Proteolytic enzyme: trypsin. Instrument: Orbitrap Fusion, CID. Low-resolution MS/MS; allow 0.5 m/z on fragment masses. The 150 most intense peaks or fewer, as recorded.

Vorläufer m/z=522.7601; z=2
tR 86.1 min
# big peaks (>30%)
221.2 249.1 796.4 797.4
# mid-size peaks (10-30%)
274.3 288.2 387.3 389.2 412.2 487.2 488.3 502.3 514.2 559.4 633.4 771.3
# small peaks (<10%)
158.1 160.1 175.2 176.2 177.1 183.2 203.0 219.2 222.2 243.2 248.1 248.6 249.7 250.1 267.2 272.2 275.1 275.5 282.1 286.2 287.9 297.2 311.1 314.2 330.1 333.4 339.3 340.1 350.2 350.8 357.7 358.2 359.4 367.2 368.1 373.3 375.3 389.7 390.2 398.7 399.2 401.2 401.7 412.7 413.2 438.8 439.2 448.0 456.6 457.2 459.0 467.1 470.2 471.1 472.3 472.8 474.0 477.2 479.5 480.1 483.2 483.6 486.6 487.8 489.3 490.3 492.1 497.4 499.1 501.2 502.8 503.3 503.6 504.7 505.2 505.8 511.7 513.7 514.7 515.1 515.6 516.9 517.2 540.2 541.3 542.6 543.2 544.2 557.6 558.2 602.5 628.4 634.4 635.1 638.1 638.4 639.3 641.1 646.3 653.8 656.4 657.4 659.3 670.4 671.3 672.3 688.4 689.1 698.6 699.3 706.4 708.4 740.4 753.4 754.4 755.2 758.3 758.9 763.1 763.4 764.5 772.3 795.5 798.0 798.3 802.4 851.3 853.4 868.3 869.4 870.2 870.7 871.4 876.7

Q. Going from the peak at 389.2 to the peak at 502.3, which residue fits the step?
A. Spacing 113.1 -> leucine or isoleucine (L/I), residue mass 113.1.

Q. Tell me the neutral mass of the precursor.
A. It is 1043.506 Da, since (m/z − 1.00728) × 2 gives that value.

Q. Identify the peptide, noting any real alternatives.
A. TFYMIDVR (99%)

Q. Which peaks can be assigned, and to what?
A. 175.2: y1, 221.2: a2, 249.1: b2, 274.3: y2, 389.2: y3, 398.7: y6++, 412.2: b3, 502.3: y4, 543.2: b4, 544.2: b4 13C, 633.4: y5, 634.4: y5 13C, 656.4: b5, 657.4: b5 13C, 771.3: b6, 772.3: b6 13C, 796.4: y6, 797.4: y6 13C

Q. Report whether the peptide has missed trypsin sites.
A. None present.

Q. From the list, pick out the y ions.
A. y1, y2, y3, y4, y5 and y6.